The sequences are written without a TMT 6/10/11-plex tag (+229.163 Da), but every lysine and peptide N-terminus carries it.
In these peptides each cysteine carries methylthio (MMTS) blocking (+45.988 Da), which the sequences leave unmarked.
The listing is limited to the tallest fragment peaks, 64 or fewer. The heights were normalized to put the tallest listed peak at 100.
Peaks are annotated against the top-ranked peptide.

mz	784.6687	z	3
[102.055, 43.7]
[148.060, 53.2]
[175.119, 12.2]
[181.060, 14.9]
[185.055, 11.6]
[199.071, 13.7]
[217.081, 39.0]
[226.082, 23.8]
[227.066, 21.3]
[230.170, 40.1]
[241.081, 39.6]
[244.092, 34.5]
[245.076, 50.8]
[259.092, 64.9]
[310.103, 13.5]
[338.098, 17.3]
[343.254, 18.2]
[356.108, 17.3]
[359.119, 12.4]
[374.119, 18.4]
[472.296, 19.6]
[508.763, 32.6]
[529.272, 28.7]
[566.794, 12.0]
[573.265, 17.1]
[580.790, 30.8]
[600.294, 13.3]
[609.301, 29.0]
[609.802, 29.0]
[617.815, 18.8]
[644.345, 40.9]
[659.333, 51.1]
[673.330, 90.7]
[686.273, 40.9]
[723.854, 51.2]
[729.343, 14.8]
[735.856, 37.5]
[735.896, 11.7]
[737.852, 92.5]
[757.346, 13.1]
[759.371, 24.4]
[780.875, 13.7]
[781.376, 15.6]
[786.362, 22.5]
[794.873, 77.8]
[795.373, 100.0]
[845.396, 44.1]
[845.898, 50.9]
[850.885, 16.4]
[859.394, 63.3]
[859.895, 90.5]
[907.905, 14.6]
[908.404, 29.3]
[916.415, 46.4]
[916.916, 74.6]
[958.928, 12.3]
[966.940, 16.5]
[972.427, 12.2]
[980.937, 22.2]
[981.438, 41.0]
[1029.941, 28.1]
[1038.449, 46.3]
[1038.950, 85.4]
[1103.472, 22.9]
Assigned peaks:
148.060 y1 +E
343.254 b1 +L
472.296 b2 +E
644.345 b4 +GD
508.763 b7 2+ +RSE
580.790 b9 2+ +GS
609.301 b10 2+ +G
673.330 b11 2+ +Q
737.852 b12 2+ +E
794.873 b13 2+ +N
859.394 b14 2+ +E
916.415 b15 2+ +N
980.937 b16 2+ +E
1038.449 b17 2+ +D
259.092 y2-H2O
374.119 y3-H2O
600.294 b10-H2O 2+
729.343 b12-NH3 2+
786.362 b13-NH3 2+
850.885 b14-NH3 2+
907.905 b15-NH3 2+
972.427 b16-NH3 2+
1029.941 b17-NH3 2+
359.119 internal NED
102.055 imm E
230.170 intact tag
609.802 b10 2+ M+1
795.373 b13 2+ M+1
859.895 b14 2+ M+1
908.404 b15-NH3 2+ M+1
916.916 b15 2+ M+1
981.438 b16 2+ M+1
1038.950 b17 2+ M+1
Leading candidate: LEGDRSEGSGQENENEDEE
Estimated probability: 99%
PTMs: only the fixed ones
Molecular formula: C88[13C]4H143N26[15N]O45
Mass error: +0.3 ppm
Matched intensity: 64%
Bonds covered: 14 of 18
From protein: DDB1- and CUL4-associated factor 6 (Dcaf6, Q9DC22)
Measured neutral mass: 2350.984 Da
Order not fixed by the main ion series: G3-D4, R5-E7, G8-S9

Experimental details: Sample origin: Mus musculus. Recorded for this sample: strain: C57BL/6J; material: quadriceps muscle; extract: TiO2 phosphopeptide enrichment (acetyl-lysine flow-through); sex: female; mixed groups: young, aged, aged + Corylin, pooled reference. Enzymatic digestion was performed using trypsin. Measurements were performed with Orbitrap Fusion Lumos as the instrument.